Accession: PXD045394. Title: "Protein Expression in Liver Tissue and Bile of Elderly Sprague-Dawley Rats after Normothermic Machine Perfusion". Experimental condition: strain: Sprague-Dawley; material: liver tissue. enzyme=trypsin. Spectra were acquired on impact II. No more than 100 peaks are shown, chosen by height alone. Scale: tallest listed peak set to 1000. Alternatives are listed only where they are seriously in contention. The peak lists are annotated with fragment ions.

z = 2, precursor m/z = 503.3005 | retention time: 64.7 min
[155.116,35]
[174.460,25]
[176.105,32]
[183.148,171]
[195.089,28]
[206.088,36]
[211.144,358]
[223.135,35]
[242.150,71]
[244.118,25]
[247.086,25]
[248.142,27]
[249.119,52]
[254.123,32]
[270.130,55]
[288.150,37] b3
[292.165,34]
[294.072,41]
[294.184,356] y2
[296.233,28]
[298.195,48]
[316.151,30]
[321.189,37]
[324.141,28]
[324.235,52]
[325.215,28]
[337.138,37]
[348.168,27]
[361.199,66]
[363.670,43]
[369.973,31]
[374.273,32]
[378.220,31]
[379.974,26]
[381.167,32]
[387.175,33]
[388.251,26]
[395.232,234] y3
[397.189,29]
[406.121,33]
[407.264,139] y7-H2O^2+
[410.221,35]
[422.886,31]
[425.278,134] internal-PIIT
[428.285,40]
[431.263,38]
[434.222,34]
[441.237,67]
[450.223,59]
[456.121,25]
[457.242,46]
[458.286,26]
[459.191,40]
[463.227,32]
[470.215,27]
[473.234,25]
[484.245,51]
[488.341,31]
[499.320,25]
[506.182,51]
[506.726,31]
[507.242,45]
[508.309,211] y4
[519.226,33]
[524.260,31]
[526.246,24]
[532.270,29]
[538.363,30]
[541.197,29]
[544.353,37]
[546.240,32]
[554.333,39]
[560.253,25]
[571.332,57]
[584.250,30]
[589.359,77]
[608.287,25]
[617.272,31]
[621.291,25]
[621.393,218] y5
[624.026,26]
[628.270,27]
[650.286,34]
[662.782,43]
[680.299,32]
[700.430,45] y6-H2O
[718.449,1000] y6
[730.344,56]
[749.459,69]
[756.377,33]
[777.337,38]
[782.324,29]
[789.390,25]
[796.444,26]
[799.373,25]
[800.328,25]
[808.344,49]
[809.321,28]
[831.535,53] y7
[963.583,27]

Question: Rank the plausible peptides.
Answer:
1) SSLPIITFK [99%]

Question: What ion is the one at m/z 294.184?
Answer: m/z 294.184 is identified as y2, representing the last 2 residues (FK), charge 1+.